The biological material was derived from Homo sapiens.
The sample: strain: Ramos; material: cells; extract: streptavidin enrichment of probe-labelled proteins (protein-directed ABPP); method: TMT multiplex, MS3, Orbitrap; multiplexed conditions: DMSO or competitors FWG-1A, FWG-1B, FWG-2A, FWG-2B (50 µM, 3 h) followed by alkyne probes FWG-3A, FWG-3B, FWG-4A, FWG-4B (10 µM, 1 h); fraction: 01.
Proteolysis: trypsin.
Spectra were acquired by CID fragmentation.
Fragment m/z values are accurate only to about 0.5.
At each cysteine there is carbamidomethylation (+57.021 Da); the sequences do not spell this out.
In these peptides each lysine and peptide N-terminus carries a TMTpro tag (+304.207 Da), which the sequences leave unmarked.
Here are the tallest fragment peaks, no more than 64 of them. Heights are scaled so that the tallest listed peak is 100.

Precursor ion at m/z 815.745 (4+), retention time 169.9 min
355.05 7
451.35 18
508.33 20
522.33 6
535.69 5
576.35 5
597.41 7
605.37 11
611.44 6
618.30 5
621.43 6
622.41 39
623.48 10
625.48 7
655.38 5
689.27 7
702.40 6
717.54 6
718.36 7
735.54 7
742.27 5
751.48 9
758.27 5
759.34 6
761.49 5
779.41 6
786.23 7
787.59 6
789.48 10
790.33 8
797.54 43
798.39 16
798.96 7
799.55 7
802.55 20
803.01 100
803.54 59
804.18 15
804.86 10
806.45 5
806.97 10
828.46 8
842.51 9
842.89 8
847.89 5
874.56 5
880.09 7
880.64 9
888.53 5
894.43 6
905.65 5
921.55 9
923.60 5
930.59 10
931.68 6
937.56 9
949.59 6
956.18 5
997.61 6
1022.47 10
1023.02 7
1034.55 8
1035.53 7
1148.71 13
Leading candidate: GDVIQIIEKPPVGTWLGLLNGK (prob. 90%)
Modified residues: only the fixed ones; Theoretical neutral mass: 3258.9526 Da; Share of listed intensity explained: 36%; Bond coverage: 9 of 21; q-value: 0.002; From protein: SAM and SH3 domain-containing protein 3 (SASH3, O75995); Residues the ladder does not order: G1-V3, I4-I6, I7-K9, P10-V12, G13-L16, G17-L18
Peak assignments:
mz,ion
451.35,y1
508.33,y2
622.41,y3
735.54,y4
905.65,y6
828.46,y13 2+
576.35,b3
930.59,b6
803.01,b9 2+
949.59,b12 2+
605.37,y3-NH3
888.53,y6-NH3
789.48,a5
623.48,y3 isotope
931.68,b6 isotope